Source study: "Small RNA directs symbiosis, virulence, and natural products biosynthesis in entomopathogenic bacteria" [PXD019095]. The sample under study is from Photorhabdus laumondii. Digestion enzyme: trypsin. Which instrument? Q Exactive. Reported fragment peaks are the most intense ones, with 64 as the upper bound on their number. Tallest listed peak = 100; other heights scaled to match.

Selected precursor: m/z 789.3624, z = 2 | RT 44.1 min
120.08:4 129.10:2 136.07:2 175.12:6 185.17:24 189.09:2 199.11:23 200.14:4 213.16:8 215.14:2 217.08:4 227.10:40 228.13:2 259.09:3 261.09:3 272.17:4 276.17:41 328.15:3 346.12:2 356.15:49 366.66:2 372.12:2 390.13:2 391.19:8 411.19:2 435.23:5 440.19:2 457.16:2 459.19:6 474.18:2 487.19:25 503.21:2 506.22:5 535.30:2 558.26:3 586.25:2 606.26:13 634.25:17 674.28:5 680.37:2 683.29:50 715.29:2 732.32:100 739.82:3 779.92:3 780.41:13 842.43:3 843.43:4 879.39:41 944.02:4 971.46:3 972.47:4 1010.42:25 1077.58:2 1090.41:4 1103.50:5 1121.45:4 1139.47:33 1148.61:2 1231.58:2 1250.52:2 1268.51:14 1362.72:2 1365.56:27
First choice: VLPEEMFPEDDTR
P(correct): 99%
PTMs: none | Matched intensity: 84% | Bond coverage: 11 of 12 | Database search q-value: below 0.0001 | Source protein: Phospholipase (GPY51_04505, A0A6L9JGH1) | Residues: 172-184 | Taxon: Photorhabdus laumondii | Neutral mass: 1576.710 Da | Order not shown by the fragments: P8-E9
Ions assigned: 120.08 -> Imm-F | 175.12 -> y1+ | 185.17 -> a2+ | 189.09 -> internal DT-CO | 199.11 -> internal PE-CO | 213.16 -> b2+ | 217.08 -> internal DT | 227.10 -> internal PE | 259.09 -> internal EE | 261.09 -> internal EM | 276.17 -> y2+ | 356.15 -> internal PEE | 366.66 -> y6++ | 372.12 -> internal EEM-H2O | 390.13 -> internal EEM | 391.19 -> y3+ | 440.19 -> y7++ | 457.16 -> internal PEDD | 487.19 -> internal PEEM | 506.22 -> y4+ | 634.25 -> internal PEEMF | 674.28 -> y11-H2O++ | 683.29 -> y11++ | 715.29 -> y6-NH3+ | 732.32 -> y6+ | 739.82 -> y12++ | 879.39 -> y7+ | 1010.42 -> y8+ | 1121.45 -> y9-H2O+ | 1139.47 -> y9+ | 1268.51 -> y10+ | 1365.56 -> y11+